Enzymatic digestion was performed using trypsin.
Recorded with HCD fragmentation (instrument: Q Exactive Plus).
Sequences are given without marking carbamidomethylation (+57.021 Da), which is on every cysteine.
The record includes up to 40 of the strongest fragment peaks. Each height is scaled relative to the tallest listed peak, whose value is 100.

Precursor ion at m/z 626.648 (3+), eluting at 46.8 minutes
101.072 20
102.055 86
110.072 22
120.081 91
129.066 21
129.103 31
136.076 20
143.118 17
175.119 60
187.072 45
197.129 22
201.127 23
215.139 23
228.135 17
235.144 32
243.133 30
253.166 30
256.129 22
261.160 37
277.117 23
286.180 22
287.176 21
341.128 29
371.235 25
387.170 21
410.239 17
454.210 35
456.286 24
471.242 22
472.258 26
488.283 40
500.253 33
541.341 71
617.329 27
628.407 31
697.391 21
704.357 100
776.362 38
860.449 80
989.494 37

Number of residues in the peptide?
17 residues in total.

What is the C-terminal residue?
Arginine, i.e. R.

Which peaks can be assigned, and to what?
102.055 immonium E, 120.081 immonium F, 175.119 y(1), 187.072 internal EG, 215.139 internal EI-CO, 228.135 a(3), 243.133 internal EI, 256.129 b(3), 261.160 internal LF, 277.117 internal FE, 387.170 b(4), 472.258 a(5), 488.283 y(4), 500.253 b(5), 617.329 y(5), 704.357 y(6), 776.362 b(7), 860.449 y(8), 989.494 y(9)

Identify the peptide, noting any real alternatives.
PGTMLFEIEGVSEELAR
Match confidence: 0.99